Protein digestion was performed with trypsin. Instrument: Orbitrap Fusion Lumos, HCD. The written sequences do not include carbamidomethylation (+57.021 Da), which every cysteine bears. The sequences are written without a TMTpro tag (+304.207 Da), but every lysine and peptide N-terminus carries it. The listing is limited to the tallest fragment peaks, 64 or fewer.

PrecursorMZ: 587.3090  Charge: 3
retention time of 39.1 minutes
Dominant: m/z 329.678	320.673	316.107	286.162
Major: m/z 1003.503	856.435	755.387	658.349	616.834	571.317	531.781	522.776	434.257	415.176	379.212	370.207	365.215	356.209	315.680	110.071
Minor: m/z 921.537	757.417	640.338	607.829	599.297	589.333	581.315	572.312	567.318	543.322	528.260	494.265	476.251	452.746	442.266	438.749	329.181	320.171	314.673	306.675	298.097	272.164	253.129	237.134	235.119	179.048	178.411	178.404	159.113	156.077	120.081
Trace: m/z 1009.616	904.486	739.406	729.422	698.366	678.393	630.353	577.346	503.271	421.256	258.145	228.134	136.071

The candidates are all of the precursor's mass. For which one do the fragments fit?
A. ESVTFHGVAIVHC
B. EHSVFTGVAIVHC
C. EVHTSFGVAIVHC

B: EHSVFTGVAIVHC.

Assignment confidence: secure
Interpreted peaks: 110.071 [imm(H)], 120.081 [imm(F)], 179.048 [y1], 228.134 [internal GVA], 237.134 [internal VH], 258.145 [internal TGV], 286.162 [b2++], 298.097 [y2-H2O], 316.107 [y2], 320.673 [b3-H2O++], 329.181 [internal TGVA], 329.678 [b3++], 370.207 [b4-H2O++], 379.212 [b4++], 415.176 [y3], 421.256 [internal AIVH], 434.257 [b1], 452.746 [b5++], 494.265 [b6-H2O++], 503.271 [b6++], 522.776 [b7-H2O++], 528.260 [y4], 531.781 [b7++], 543.322 [a2], 571.317 [b2], 572.312 [b8-H2O++], 581.315 [b8++], 599.297 [y5], 607.829 [b9-H2O++], 616.834 [b9++], 630.353 [a3], 640.338 [b3-H2O], 658.349 [b3], 698.366 [y6], 729.422 [a4], 739.406 [b4-H2O], 755.387 [y7], 757.417 [b4], 856.435 [y8], 904.486 [b5], 1003.503 [y9]